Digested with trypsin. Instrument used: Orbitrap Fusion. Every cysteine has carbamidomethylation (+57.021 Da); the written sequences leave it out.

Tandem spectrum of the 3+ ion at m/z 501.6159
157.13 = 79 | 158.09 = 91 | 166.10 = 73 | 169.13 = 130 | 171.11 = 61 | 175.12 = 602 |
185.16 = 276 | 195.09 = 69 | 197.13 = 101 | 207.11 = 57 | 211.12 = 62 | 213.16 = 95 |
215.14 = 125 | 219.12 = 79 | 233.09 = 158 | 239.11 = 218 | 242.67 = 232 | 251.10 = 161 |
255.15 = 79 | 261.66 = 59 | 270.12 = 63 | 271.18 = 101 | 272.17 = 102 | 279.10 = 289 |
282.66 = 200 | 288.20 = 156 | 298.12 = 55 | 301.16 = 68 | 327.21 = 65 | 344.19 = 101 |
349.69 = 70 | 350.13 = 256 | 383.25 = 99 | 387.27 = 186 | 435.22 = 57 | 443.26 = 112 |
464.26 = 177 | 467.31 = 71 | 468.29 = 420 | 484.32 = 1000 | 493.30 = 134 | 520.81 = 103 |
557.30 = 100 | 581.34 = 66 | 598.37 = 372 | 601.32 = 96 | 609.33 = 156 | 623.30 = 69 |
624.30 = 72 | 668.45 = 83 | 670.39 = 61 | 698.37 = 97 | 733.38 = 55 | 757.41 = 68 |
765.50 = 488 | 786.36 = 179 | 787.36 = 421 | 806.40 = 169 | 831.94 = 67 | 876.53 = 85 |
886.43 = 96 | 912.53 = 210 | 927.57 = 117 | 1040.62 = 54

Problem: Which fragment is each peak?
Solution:
175.12 → y1 +R
288.20 → y2 +L
387.27 → y3 +V
484.32 → y4 +P
242.67 → y4++
598.37 → y5 +N
912.53 → y9
1040.62 → y10 +K
520.81 → y10++
670.39 → y13++ +DAI
279.10 → b2 +YD
350.13 → b3 +A
806.40 → b8
158.09 → y1-NH3
271.18 → y2-NH3
581.34 → y5-NH3
251.10 → a2
169.13 → internal PV-CO
171.11 → internal AV
185.16 → internal VL-CO
197.13 → internal PV
213.16 → internal VL
344.19 → internal KGSA

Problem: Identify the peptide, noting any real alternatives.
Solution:
1. YDAIKGSAVNPVLR (confidence 0.99)